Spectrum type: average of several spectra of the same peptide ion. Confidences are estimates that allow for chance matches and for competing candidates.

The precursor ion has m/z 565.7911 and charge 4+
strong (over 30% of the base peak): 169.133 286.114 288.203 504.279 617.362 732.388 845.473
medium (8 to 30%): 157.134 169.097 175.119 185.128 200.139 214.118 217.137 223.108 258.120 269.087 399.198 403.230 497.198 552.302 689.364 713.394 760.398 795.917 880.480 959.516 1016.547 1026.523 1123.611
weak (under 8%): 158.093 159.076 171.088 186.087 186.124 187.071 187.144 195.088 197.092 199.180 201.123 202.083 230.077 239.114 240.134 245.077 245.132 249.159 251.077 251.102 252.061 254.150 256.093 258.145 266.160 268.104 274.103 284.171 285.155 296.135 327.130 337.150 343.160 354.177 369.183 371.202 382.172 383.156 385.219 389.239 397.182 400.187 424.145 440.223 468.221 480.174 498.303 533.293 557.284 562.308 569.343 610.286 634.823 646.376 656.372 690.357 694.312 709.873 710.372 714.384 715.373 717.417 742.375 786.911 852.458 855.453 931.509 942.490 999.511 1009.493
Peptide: MQVVVVAC(cam)DKNGNIDLTDLR
Assignment confidence: 99%
Next best: none in contention
Mods: carbamidomethylation on C8 | Elemental formula: C94H162N28O32S2 | Monoisotopic mass: 2259.1351 Da | Explained intensity: 42% | Bond coverage: 9 of 19 | From protein: Glycine dehydrogenase (decarboxylating) (gcvP, P33195) | Residues: 617-636 | Taxon: Escherichia coli
Annotation:
| m/z | ion |
|---|---|
| 175.12 | y1 |
| 288.20 | y2 |
| 403.23 | y3 |
| 504.28 | y4 |
| 617.36 | y5 |
| 732.39 | y6 |
| 845.47 | y7 |
| 959.52 | y8 |
| 710.37 | y19 3+ |
| 158.09 | y1-NH3 |
| 385.22 | y3-H2O |
| 714.38 | y6-H2O |
| 942.49 | y8-NH3 |
| 999.51 | y9-NH3 |
| 285.16 | internal GNI |
| 286.11 | internal NGN |
| 343.16 | internal NID |
| 399.20 | internal NGNI |
| 400.19 | internal GNID |

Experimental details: Sample origin: Escherichia coli. Fragmentation: HCD.